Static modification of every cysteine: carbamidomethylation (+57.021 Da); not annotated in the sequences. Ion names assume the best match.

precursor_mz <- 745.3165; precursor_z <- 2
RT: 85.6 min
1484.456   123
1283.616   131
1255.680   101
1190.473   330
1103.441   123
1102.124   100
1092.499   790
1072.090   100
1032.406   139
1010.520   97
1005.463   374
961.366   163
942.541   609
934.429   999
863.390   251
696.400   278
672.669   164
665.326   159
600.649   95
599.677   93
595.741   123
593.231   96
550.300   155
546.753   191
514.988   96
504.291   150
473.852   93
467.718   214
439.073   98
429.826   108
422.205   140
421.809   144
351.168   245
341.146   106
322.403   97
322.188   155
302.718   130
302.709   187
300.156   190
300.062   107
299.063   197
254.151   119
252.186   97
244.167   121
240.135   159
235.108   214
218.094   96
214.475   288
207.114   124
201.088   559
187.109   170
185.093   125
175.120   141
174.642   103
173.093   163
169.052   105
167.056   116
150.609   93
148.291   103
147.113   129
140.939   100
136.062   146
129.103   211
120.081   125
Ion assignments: 175.120 is y1 +R; 322.188 is y2 +F; 550.300 is y4 +DI; 665.326 is y5 +D; 961.366 is y7 +S[+79.9663]E; 1032.406 is y8 +A; 1103.441 is y9 +A; 1190.473 is y10 +S; 595.741 is y10^2; 201.088 is b2 +EA; 300.156 is b3 +V; 863.390 is y7-H3PO4; 934.429 is y8-H3PO4; 467.718 is y8-H3PO4^2; 1005.463 is y9-H3PO4; 1092.499 is y10-H3PO4; 546.753 is y10-H3PO4^2; 173.093 is a2; 187.109 is int. VS; 120.081 is Imm-F
Plausible peptides:
1. EAVSAAS[+79.9663]EDDIFR | very high
Mods: phosphorylation on S7; Calculated mass: 1488.6134 Da; Mass error: +3.4 ppm; Intensity explained: 47%; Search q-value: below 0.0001; From protein: Voltage-dependent L-type calcium channel subunit alpha-1C (CACNA1C, Q13936); Protein positions: 1733-1745; Taxon: Homo sapiens; Observed mass: 1488.618 Da

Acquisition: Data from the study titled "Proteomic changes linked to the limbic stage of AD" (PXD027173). Biological source: Homo sapiens. Postmortem brain regions affected in the limbic stage of Alzheimer's disease (Braak III-IV) were compared with control brains by global proteomics, acetylation stoichiometry and phosphoproteomics. The regions are total hippocampus, CA1, entorhinal cortex and perirhinal cortex. Only 7 runs are deposited here, all from Alzheimer's disease tissue, mostly phosphoproteome runs. The sample: material: brain tissue, perirhinal cortex; clinical group: Alzheimer's disease (Braak stage III-IV); extract: Fe(III)-IMAC phosphopeptide enrichment. For digestion, trypsin was used. Which instrument and fragmentation? Q Exactive HF and HCD.